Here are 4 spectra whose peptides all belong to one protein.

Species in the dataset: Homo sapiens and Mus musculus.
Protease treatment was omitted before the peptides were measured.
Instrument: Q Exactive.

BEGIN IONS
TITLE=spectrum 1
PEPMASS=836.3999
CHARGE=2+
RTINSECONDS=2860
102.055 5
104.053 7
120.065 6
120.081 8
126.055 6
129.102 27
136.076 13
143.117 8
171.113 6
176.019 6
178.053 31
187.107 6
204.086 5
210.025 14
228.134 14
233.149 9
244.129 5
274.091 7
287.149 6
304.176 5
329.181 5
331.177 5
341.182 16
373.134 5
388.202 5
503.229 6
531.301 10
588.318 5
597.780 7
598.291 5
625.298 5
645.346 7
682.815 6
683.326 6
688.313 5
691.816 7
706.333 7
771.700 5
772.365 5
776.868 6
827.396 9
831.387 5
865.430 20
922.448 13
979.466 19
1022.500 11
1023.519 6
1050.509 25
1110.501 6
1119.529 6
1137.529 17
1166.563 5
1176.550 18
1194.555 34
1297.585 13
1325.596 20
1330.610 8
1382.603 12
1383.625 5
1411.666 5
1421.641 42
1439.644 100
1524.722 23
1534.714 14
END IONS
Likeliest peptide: FRGGLGGGYGGASGMGGIT
Estimated confidence: 99%
Could also be: none in contention
Interpreted peaks:
1439.644 b17+
1421.641 b17-H2O+
1194.555 b14+
1050.509 b12+
1524.722 y18+
865.430 b9+
1325.596 b15+
979.466 b11+
1176.550 b14-H2O+
1137.529 b13+
1534.714 b18-H2O+
228.134 GGL internal
136.076 imm Y
922.448 b10+
1382.603 b16+
531.301 b5+
827.396 precursor-H2O++
233.149 y2+
143.117 GL-CO internal
120.081 imm F
691.816 b16++
597.780 b14++
104.053 imm M
645.346 b7+
682.815 b16-H2O++
776.868 b18++
287.149 b2-NH3+
171.113 GL internal
120.065 y1+
1119.529 b13-H2O+
329.181 y4-H2O+
588.318 b6+
304.176 b2+
1166.563 a14+
102.055 y1-H2O+

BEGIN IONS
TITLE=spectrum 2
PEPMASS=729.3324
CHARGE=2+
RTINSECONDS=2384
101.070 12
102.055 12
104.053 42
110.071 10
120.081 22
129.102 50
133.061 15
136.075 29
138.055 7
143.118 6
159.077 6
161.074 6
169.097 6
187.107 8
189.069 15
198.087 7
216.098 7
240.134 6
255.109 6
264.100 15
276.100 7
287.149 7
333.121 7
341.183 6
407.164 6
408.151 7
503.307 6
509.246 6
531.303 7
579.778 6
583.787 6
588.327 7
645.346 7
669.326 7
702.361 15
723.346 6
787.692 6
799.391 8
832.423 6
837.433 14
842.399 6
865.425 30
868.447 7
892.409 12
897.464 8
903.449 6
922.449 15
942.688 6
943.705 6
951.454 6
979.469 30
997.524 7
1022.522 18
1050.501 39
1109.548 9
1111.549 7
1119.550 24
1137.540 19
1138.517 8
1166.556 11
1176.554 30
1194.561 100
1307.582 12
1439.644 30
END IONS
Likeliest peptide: FRGGLGGGYGGASGMGG
Estimated confidence: 99%
Could also be: none in contention
Interpreted peaks:
1194.561 b14+
104.053 imm M
1050.501 b12+
865.425 b9+
1176.554 b14-H2O+
979.469 b11+
136.075 imm Y
120.081 imm F
1137.540 b13+
264.100 y3+
133.061 y2+
189.069 GM internal
702.361 b8+
922.449 b10+
837.433 a9+
1307.582 b15-H2O+
1109.548 a13+
198.087 GAS-H2O internal
276.100 SGM internal
531.303 b5+
287.149 b2-NH3+
588.327 b6+
216.098 GAS internal
408.151 y5+
333.121 SGMG internal
645.346 b7+
159.077 AS internal
503.307 a5+
161.074 GM-CO internal

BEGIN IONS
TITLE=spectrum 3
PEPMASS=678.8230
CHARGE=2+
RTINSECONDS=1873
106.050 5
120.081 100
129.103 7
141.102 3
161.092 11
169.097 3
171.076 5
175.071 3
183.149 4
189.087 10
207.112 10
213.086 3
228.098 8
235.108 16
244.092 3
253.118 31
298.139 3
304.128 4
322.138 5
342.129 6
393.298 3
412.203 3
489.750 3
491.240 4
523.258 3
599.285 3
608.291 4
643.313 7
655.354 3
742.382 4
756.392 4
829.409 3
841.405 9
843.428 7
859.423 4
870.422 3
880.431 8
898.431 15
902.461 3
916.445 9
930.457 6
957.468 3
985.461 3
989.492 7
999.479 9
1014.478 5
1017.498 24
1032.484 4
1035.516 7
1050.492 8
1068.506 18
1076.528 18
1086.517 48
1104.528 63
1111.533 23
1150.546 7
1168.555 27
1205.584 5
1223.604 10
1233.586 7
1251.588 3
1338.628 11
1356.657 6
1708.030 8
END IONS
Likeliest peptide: TSGPGSRISSSSFS
Estimated confidence: 99%
Could also be: none in contention
Interpreted peaks:
120.081 imm F
1104.528 b12+
1086.517 b12-H2O+
253.118 y2+
1168.555 y12+
1017.498 b11+
1111.533 y11+
1076.528 a12+
235.108 y2-H2O+
161.092 a2+
1223.604 a13+
189.087 b2+
999.479 b11-H2O+
228.098 b3-H2O+
1150.546 y12-H2O+
1233.586 b13-H2O+
843.428 b9+
643.313 b7+
989.492 a11+
930.457 b10+
171.076 b2-H2O+
322.138 y3-H2O+
1014.478 y10+
106.050 y1+
756.392 b8+
1251.588 b13+
870.422 y8+
957.468 y9+
902.461 a10+
175.071 SS internal

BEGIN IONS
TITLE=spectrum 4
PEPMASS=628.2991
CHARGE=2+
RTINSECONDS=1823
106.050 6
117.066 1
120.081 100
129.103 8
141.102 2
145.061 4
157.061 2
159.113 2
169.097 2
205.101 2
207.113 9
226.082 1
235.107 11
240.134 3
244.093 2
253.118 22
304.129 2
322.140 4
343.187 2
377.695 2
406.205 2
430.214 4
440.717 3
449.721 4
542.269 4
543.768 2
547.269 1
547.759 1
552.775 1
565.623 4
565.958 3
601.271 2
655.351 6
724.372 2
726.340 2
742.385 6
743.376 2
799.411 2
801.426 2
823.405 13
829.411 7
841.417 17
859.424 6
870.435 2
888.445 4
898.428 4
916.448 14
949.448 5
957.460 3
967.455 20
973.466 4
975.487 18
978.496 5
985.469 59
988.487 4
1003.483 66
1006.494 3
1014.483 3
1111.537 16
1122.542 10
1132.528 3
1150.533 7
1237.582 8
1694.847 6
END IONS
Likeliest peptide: SGPGSRISSSSFS
Estimated confidence: 99%
Could also be: none in contention
Interpreted peaks:
120.081 imm F
1003.483 b11+
985.469 b11-H2O+
253.118 y2+
975.487 a11+
1111.537 y11+
916.448 b10+
235.107 y2-H2O+
829.411 b9+
1150.533 b12+
742.385 b8+
106.050 y1+
655.351 b7+
322.140 y3-H2O+
898.428 b10-H2O+
542.269 b6+
145.061 b2+
449.721 b10-H2O++
957.460 y9+
1014.483 y10+
1132.528 b12-H2O+
870.435 y8+
724.372 b8-H2O+
406.205 b9-H2O++
801.426 a9+
117.066 a2+
547.269 y11-H2O++
547.759 y11-NH3++

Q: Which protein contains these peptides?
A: Keratin, type II cytoskeletal 8 (KRT8, P05787, Homo sapiens).

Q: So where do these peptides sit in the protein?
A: TSGPGSRISSSSFS (26-39), SGPGSRISSSSFS (27-39), FRGGLGGGYGGASGMGG (46-62), FRGGLGGGYGGASGMGGIT (46-64).

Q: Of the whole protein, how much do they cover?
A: 7% of the protein: 33 of 483 residues.